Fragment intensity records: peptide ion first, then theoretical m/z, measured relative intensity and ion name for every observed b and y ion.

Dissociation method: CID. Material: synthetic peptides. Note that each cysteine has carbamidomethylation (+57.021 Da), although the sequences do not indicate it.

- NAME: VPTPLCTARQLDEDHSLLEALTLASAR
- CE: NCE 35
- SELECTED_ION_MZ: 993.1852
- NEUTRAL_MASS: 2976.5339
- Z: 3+
MZ,int,annotation
333.188,60,y3
404.225,120,y4
466.264,10,y9++
498.768,20,b9++
508.313,40,b5
517.309,110,y5
522.806,10,y10++
562.798,30,b10++
618.357,370,y6
619.340,170,b11++
622.864,60,y12++
668.344,40,b6
676.853,40,b12++
691.394,160,y13++
731.441,340,y7
741.375,60,b13++
748.907,150,y14++
769.391,60,b7
798.888,250,b14++
802.478,599,y8
813.428,210,y15++
840.428,80,b8
867.417,420,b15++
870.942,190,y16++
910.933,490,b16++
927.484,140,y17++
931.521,999,y9
967.475,500,b17++
996.530,20,b9
1024.017,330,b18++
1044.605,759,y10
1069.564,70,y19++
1088.539,519,b19++
1124.057,170,b20++
1124.588,350,b10
1155.606,90,y21++
1157.689,480,y11
1180.599,509,b21++
1231.123,160,b22++
1235.621,210,y22++
1237.672,70,b11
1244.721,519,y12
1287.665,150,b23++
1292.163,50,y23++
1323.184,260,b24++
1340.690,569,y24++
1352.699,470,b12
1366.700,90,b25++
1381.780,250,y13
1391.214,320,y25++
1402.218,90,b26++
1439.740,30,y26++
1481.742,70,b13
1496.807,30,y14
1596.769,170,b14
1625.849,60,y15
1740.876,20,y16

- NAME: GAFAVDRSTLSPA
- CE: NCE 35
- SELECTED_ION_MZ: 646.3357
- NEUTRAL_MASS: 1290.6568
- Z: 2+
MZ,int,annotation
187.108,130,y2
274.140,360,y3
276.134,20,b3
347.171,30,b4
387.224,20,y4
446.240,50,b5
488.271,20,y5
509.769,20,b10++
553.285,80,b11++
561.267,20,b6
575.304,50,y6
582.306,40,y11++
601.812,70,b12++
617.825,110,y12++
717.368,50,b7
731.405,20,y7
804.400,40,b8
846.432,100,y8
905.448,100,b9
945.500,50,y9
1016.537,20,y10
1018.532,939,b10
1105.564,999,b11

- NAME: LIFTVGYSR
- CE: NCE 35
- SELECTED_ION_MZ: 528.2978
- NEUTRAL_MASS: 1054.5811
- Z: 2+
MZ,int,annotation
227.175,250,b2
262.151,40,y2
374.244,70,b3
415.214,150,y7++
425.214,100,y3
475.292,90,b4
482.236,759,y4
574.360,240,b5
581.304,170,y5
631.381,50,b6
682.352,220,y6
794.445,30,b7
829.420,999,y7